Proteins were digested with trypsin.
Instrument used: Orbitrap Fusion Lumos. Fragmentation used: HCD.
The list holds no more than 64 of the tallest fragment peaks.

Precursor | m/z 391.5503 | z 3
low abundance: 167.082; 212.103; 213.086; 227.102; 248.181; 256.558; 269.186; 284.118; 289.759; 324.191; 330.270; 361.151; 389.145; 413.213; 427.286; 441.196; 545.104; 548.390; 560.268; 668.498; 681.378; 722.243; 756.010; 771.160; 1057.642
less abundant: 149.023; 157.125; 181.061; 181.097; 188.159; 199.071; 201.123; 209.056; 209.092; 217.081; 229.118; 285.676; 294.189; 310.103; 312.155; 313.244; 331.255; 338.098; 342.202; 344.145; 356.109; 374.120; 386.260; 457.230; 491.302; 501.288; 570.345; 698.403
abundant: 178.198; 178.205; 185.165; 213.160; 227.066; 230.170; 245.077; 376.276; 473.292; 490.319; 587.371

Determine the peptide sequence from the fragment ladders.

The precursor, m/z 391.5503 with charge state 3+, has neutral mass 1171.629 Da.

y ions, from the C-terminus, starting at water plus a proton (19.018):
y1 376.276: +357.258 = K(+229.16)
y2 490.319: +114.043 = N
y3 587.371: +97.052 = P
MH+ minus the last y ion: 585.27 = a gap, not read here

b series, reading in from the N-terminus, initial value a proton (1.007):
b2 213.160: +212.153 = a gap that could be L/I + V
b3 342.202: +129.042 = E
b4 457.230: +115.028 = D

Between the cleavages of b 457.230 and y 587.371, by the precursor mass: 129.04 = E

The steps fix (212.153 Da)EDEPNK[+229.1629], where a mass stands for residues that they leave open.

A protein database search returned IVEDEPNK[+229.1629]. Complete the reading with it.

IV weighs 212.152, for the gap of 212.153.
Calculated mass 1171.629 Da; observed 1171.629 Da.

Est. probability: 99%
Peak labels: 185.17 [a2], 201.12 [int VE-CO], 209.09 [int EP-H2O], 212.10 [int PN], 213.16 [b2], 217.08 [int ED-CO], 227.07 [int ED-H2O], 227.10 [int EP], 229.12 [int VE], 230.17 [tag ion], 245.08 [int ED], 285.68 [y3-NH3++], 294.19 [y3++], 324.19 [b3-H2O], 342.20 [b3], 344.15 [int VED], 356.11 [int EDE-H2O], 374.12 [int EDE], 376.28 [y1], 457.23 [b4], 473.29 [y2-NH3], 490.32 [y2], 570.35 [y3-NH3], 587.37 [y3], 698.40 [y4-H2O]